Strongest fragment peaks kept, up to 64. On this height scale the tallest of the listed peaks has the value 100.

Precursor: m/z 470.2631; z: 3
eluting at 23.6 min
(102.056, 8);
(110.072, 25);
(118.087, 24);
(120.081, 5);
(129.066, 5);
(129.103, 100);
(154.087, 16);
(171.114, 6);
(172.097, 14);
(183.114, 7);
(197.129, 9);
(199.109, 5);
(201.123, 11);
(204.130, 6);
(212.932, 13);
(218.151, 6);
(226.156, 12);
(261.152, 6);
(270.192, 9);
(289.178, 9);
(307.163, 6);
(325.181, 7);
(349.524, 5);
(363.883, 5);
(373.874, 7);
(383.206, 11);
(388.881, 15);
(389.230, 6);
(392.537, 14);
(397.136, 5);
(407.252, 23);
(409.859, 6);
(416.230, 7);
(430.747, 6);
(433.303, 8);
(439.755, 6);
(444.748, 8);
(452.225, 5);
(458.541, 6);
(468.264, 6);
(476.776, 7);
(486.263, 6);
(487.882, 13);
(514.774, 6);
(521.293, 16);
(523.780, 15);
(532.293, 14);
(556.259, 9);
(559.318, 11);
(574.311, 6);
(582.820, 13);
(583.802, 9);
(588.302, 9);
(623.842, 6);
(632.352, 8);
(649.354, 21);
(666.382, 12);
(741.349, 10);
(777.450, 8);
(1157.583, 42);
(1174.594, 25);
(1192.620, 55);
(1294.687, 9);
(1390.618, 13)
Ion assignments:
102.06  imm. E
110.07  imm. H
118.09  y1
204.13  b3^2
261.15  b4^2
270.19  b2
325.18  b5^2
389.23  b6^2
407.25  b3
430.75  b7-18^2
439.76  b7^2
444.75  y8^2
468.26  b8^2
521.29  b4
523.78  b9-17^2
532.29  b9^2
588.30  b10-17^2
649.35  b5
777.45  b6
1192.62  b10
Proposed peptide: RLHNQKTGQEVV, 99%
Mass error: +6.5 ppm
Intensity explained: 35%
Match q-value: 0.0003
Organism: Homo sapiens
Order not fixed by the main ion series: R1-L2

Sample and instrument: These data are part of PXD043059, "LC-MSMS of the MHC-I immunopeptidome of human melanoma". organism=Homo sapiens. Conditions of this sample: extract: MHC class I immunoprecipitated peptides. Protease treatment was omitted before the peptides were measured. These spectra were measured on orbitrap.